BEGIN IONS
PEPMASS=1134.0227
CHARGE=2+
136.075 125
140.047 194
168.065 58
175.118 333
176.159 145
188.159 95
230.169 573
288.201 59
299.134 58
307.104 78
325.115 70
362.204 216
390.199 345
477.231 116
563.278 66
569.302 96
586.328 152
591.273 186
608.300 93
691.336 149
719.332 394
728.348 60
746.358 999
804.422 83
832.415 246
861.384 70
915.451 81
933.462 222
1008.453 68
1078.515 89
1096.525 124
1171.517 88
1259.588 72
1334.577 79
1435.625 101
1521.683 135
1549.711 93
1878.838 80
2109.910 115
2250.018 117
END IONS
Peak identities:
m/z 175.118: y1
m/z 288.201: y2
m/z 586.328: y5
m/z 746.358: y6
m/z 861.384: y7
m/z 1008.453: y8
m/z 1171.517: y9
m/z 1334.577: y10
m/z 1435.625: y11
m/z 390.199: b1
m/z 477.231: b2
m/z 591.273: b3
m/z 719.332: b4
m/z 832.415: b5
m/z 933.462: b6
m/z 1096.525: b7
m/z 1259.588: b8
m/z 1521.683: b10
m/z 569.302: y5-NH3
m/z 728.348: y6-H2O
m/z 915.451: b6-H2O
m/z 1078.515: b7-H2O
m/z 362.204: a1
m/z 563.278: a3
m/z 691.336: a4
m/z 804.422: a5
m/z 299.134: internal PSN
m/z 136.075: Imm-Y
m/z 230.169: cleaved tag
Best candidate: [TMT6plex]-C[Carbamidomethyl]SNQLTYYFDC[Carbamidomethyl]PSNLR (prob. 0.99)
Formula: C95[13C]4H148N25[15N]O31S2
Precursor mass error: -1.8 ppm
Intensity explained: 83%
Cleavages seen: 13 of 15
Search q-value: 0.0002
From protein: Chitin-binding type-2 domain-containing protein (NEMVEDRAFT_v1g180912, A7RQV4)
Protein positions: 474-489
Order taken from the database: P12-N14

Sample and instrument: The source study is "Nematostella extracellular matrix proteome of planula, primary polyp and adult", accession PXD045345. Organism: Nematostella vectensis. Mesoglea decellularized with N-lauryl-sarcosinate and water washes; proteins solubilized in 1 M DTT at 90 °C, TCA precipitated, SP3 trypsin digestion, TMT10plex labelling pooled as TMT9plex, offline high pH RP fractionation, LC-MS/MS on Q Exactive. Recorded for this sample: material: decellularized mesoglea (extracellular matrix). Cleavage enzyme: trypsin. Recorded on Q Exactive.